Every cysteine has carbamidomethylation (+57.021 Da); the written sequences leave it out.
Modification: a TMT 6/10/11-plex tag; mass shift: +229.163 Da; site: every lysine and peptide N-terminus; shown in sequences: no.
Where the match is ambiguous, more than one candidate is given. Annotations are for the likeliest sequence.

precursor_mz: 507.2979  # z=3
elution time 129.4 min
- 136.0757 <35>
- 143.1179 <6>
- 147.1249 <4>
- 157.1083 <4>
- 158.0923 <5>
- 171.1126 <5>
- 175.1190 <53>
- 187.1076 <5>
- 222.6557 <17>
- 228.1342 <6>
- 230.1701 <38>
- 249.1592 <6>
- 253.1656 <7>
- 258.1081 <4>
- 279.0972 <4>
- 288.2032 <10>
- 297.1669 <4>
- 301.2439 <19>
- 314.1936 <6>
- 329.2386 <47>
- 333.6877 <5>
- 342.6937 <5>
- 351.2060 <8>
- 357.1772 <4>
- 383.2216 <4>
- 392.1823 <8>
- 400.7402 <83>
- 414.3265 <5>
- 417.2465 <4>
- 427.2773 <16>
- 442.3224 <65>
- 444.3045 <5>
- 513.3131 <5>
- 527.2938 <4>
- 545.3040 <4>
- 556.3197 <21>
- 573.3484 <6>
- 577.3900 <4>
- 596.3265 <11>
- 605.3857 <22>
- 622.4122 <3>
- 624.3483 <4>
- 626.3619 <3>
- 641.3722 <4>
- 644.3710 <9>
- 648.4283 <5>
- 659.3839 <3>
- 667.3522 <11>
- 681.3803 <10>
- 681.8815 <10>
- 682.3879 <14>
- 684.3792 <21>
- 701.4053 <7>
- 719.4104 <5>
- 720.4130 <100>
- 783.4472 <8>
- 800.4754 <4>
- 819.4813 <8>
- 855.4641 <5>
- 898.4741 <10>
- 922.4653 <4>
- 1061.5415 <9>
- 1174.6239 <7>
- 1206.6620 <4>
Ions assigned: 136.0757 [immonium Y], 157.1083 [y1-H2O], 158.0923 [y1-NH3], 175.1190 [y1], 222.6557 [y3^2], 228.1342 [int. VQ], 230.1701 [whole tag], 258.1081 [int. QE], 279.0972 [int. YD], 301.2439 [a1], 314.1936 [y2-NH3], 329.2386 [b1], 342.6937 [y5-NH3^2], 351.2060 [y5^2], 357.1772 [int. VQE], 392.1823 [int. LYD], 400.7402 [y6^2], 414.3265 [a2], 427.2773 [y3-NH3], 442.3224 [b2], 444.3045 [y3], 527.2938 [int. QELR], 556.3197 [y4-NH3], 573.3484 [y4], 577.3900 [a3], 596.3265 [y9^2], 605.3857 [b3], 684.3792 [y5-NH3], 701.4053 [y5], 720.4130 [b4], 783.4472 [y6-NH3], 800.4754 [y6], 819.4813 [b5], 898.4741 [y7-NH3], 1061.5415 [y8-NH3], 1174.6239 [y9-NH3]
Ranked matches:
1. VLYDVQELRR [99%]
Chemical formula: C65[13C]4H115N18[15N]O19
Calculated monoisotopic mass: 1518.8721 Da
Mass error: -0.2 ppm
Intensity explained: 81%
Protein's organism: Homo sapiens
Observed mass: 1518.872 Da
Order taken from the database: L8-R9

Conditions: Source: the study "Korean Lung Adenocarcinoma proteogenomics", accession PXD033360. The sample material stems from Homo sapiens. Recorded for this sample: material: lung tissue; clinical group: never-smoker lung adenocarcinoma without EGFR or ALK alteration; extract: tryptic peptides, high-pH reversed-phase fraction, global proteome; fraction: 2. The enzyme used for digestion was trypsin. Run on Q Exactive, fragmented with HCD.